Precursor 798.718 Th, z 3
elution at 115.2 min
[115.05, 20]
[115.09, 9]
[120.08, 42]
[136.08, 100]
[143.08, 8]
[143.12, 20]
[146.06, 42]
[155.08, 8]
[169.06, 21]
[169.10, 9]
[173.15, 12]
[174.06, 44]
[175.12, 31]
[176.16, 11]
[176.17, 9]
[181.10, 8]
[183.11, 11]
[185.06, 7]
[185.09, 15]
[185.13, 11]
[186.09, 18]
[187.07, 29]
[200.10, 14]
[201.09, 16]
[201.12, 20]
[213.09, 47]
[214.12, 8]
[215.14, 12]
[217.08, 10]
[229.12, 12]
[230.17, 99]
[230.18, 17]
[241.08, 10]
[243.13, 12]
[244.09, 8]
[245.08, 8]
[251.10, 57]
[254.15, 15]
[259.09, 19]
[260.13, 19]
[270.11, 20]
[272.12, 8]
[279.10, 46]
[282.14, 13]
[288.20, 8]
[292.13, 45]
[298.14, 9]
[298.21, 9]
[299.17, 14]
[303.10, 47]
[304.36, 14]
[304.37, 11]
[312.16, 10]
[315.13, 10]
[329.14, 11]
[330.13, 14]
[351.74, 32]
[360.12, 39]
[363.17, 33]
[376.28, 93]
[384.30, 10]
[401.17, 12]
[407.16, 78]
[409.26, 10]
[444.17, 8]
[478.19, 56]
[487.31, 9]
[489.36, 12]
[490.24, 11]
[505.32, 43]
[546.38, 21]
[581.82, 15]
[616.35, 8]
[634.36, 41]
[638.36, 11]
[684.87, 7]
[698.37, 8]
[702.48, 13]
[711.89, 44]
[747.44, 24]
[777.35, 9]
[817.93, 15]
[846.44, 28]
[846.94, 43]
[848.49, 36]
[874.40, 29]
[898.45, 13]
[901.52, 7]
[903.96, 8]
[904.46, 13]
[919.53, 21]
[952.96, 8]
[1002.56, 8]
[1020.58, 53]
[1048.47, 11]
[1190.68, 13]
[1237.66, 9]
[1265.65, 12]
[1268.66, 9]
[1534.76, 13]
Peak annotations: 376.28 is y1 +K[TMT6plex], 489.36 is y2 +L, 546.38 is y3 +G, 702.48 is y4 +R, 351.74 is y4 2+, 409.26 is y5 2+ +D, 581.82 is y8 2+ +SEE, 638.36 is y9 2+ +L, 711.89 is y10 2+ +F, 817.93 is y12 2+ +PD, 846.44 is y13 2+ +G, 903.96 is y14 2+ +D, 174.06 is b1 +[Acetyl]-M, 303.10 is b2 +E, 360.12 is b3 +G, 952.96 is y15-NH3 2+, 146.06 is a1, 270.11 is internal DGP, 401.17 is internal GLDD, 120.08 is immonium F, 230.17 is tag ion, 846.94 is y13 2+ isotope, 904.46 is y14 2+ isotope
Interpretation: [Acetyl]-MEGLDDGPDFLSEEDRGLK[TMT6plex] 0.99
Formula: C99[13C]4H161N24[15N]O38S
Matched intensity: 33%
Bond coverage: 14 of 18
Protein match: Sorting nexin-6 (SNX6, Q9UNH7)
Neutral mass: 2393.132 Da

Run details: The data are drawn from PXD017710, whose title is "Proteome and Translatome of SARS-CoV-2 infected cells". In terms of species, the sample is from Homo sapiens. Sample conditions: run type: fraction series; material: cells; fraction: 1. The protein sample was treated with trypsin for digestion. Note that the data were acquired on Q Exactive HF with HCD fragmentation.